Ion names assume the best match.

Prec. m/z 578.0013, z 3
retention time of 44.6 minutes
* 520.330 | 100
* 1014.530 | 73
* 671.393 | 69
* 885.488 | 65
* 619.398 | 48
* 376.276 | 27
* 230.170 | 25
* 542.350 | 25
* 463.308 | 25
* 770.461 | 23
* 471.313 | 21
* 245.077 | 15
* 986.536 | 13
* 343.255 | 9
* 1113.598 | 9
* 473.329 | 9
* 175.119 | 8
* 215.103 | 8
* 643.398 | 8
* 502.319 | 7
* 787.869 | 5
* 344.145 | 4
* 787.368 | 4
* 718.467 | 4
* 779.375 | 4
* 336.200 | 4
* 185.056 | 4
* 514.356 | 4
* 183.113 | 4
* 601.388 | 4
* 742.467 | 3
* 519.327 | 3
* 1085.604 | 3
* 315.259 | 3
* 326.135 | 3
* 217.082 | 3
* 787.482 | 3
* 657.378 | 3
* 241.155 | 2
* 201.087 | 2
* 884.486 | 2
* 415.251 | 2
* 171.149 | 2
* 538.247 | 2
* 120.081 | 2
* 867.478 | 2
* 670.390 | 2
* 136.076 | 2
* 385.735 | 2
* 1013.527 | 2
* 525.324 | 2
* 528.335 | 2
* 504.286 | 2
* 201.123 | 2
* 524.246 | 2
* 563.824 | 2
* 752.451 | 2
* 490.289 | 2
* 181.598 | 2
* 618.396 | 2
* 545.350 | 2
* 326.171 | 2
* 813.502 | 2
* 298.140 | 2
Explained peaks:
y1	376.28
y2	463.31
y3	520.33
y4	619.40
y5	718.47
b1	343.26
b2	471.31
b3	542.35
b4	671.39
b5	770.46
b6	885.49
b7	1014.53
b8	1113.60
y3-H2O	502.32
y4-H2O	601.39
y6-H2O++	415.25
b3-NH3	525.32
b5-H2O	752.45
b6-H2O	867.48
a1	315.26
a3	514.36
a4	643.40
a5	742.47
a7	986.54
a8	1085.60
internal-AE	201.09
internal-VD	215.10
internal-DE-CO	217.08
internal-DE	245.08
internal-EVD-H2O	326.14
internal-EVD	344.15
intact tag	230.17
Rank 1: (tmt)-LQAEVDEVVGSK(tmt)
Probability: 0.99
Chemical formula: C70[13C]8H132N16[15N]2O25; Calculated monoisotopic mass: 1730.9820 Da; Precursor mass error: +0.0 ppm; Matched intensity: 87%; Backbone bonds with an ion: 11 of 11; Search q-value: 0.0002; Order not shown by the fragments: none

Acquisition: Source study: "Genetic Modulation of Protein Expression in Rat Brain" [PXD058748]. Sample source (organism): Rattus norvegicus. Proteolytic enzyme: trypsin. Acquired on Orbitrap Fusion with HCD.